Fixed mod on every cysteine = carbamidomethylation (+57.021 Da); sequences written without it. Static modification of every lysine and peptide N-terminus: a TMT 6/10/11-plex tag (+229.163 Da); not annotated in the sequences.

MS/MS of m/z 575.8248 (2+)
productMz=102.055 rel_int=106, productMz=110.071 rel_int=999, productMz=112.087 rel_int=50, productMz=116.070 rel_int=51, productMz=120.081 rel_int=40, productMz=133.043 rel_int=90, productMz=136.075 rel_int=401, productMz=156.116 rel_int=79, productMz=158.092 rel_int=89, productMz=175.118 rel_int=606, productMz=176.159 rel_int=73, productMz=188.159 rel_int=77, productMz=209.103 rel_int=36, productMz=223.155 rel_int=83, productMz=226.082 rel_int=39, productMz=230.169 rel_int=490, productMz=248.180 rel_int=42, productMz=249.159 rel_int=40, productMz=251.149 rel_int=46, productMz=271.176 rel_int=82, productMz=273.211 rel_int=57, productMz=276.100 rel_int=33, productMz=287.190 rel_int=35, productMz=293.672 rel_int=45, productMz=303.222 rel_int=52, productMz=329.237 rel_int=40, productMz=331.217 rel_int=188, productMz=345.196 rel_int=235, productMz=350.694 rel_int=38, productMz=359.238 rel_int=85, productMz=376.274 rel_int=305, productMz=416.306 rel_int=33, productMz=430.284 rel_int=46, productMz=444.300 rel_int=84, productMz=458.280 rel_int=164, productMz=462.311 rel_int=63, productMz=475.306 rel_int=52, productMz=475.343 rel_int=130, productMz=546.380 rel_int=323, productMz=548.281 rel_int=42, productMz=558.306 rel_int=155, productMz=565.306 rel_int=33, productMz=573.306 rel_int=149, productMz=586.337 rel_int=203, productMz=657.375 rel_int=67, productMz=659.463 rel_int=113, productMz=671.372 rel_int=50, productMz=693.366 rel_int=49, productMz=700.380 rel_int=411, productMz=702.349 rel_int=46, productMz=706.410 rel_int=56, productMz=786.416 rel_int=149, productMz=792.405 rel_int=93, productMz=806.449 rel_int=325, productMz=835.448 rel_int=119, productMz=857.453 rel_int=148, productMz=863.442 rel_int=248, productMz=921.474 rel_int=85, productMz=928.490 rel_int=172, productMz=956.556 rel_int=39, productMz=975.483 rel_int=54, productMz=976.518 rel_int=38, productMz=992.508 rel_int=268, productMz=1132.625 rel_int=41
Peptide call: DLQNYIR
How sure: 99%
Formula: C48[13C]4H84N13[15N]O15; Error: +0.5 ppm; Matched intensity: 42%
Peak identities:
175.118 → y1
565.306 → y4
693.366 → y5
806.449 → y6
345.196 → b1
458.280 → b2
586.337 → b3
700.380 → b4
863.442 → b5
976.518 → b6
158.092 → y1-NH3
271.176 → y2-NH3
548.281 → y4-NH3
430.284 → a2
835.448 → a5
112.087 → imm(R-NH3)
136.075 → imm(Y)
230.169 → tag ion

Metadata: Sample source (organism): Nematostella vectensis. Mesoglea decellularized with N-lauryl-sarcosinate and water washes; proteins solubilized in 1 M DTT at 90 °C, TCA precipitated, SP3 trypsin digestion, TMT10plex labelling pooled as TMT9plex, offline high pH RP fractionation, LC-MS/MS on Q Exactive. Sample details: material: decellularized mesoglea (extracellular matrix). Cleavage enzyme: trypsin. Mass spectrometer: Q Exactive.